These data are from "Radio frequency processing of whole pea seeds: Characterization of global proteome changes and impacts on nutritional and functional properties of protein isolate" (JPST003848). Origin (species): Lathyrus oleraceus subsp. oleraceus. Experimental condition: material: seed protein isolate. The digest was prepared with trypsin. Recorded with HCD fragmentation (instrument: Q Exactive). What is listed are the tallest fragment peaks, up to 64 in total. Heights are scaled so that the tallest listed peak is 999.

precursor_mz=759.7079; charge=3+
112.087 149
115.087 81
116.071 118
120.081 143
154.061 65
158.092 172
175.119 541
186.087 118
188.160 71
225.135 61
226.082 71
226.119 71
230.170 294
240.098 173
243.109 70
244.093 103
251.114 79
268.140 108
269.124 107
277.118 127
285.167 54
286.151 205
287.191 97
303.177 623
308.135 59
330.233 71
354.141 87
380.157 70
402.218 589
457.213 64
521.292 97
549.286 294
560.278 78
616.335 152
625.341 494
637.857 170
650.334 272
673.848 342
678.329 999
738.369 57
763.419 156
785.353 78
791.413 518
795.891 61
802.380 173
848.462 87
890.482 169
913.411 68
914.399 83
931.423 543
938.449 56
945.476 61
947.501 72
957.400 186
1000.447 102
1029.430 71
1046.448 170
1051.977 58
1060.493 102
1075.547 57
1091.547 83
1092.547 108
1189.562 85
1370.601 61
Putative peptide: (+229.16)-GDFELVGQRN(+0.98)ENQQEQR
Probability: 0.99
Chemical formula: C91[13C]4H150N29[15N]O35 | Calculated monoisotopic mass: 2276.0984 Da | Matched intensity: 73% | Cleavages seen: 13 of 16 | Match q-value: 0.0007 | Precursor neutral mass: 2276.102 Da
Marked peaks: 175.119 y1 | 303.177 y2 | 560.278 y4 | 802.380 y6 | 931.423 y7 | 1046.448 y8 | 938.449 y15++ | 287.191 b1 | 402.218 b2 | 549.286 b3 | 678.329 b4 | 791.413 b5 | 890.482 b6 | 947.501 b7 | 616.335 b9++ | 673.848 b10++ | 738.369 b11++ | 158.092 y1-NH3 | 285.167 y2-H2O | 286.151 y2-NH3 | 785.353 y6-NH3 | 913.411 y7-H2O | 914.399 y7-NH3 | 457.213 y7-H2O++ | 1029.430 y8-NH3 | 1370.601 y11-NH3 | 521.292 a3 | 650.334 a4 | 763.419 a5 | 186.087 internal-GQ | 226.082 internal-EN-H2O | 243.109 internal-NQ | 244.093 internal-EN | 277.118 internal-FE | 112.087 imm. R-NH3 | 120.081 imm. F | 230.170 whole tag